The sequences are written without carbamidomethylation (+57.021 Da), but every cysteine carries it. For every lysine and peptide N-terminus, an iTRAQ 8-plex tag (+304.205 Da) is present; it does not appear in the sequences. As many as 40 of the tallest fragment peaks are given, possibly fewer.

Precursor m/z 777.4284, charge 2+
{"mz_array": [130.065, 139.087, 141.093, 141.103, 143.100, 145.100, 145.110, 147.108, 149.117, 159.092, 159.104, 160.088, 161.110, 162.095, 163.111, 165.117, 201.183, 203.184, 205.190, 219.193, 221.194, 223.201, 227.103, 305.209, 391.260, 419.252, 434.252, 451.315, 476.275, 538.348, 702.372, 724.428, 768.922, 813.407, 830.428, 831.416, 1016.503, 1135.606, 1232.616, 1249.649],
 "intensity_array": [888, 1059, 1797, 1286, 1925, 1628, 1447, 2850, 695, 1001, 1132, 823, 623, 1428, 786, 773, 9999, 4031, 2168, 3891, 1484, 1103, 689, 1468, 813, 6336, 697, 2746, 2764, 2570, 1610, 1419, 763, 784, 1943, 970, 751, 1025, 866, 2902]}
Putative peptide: NGPEQWSK (0.99)
Calculated mass: 1552.8459 Da | Precursor error: -2.4 ppm | Organism: Homo sapiens
Peak labels: 419.25 b1+, 476.28 b2+, 451.32 y1+, 538.35 y2+, 830.43 b5+, 702.37 b4+, 305.21 whole tag, 724.43 y3+, 1135.61 y7+, 159.09 Imm-W, 391.26 a1+, 813.41 b5-NH3+, 768.92 parent-NH3++, 1016.50 b6+

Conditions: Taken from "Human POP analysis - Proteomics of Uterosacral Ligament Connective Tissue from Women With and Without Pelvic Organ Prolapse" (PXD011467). Source organism: Homo sapiens. Recorded for this sample: material: uterosacral ligament connective tissue. Digest: trypsin. Instrument of acquisition: Q Exactive.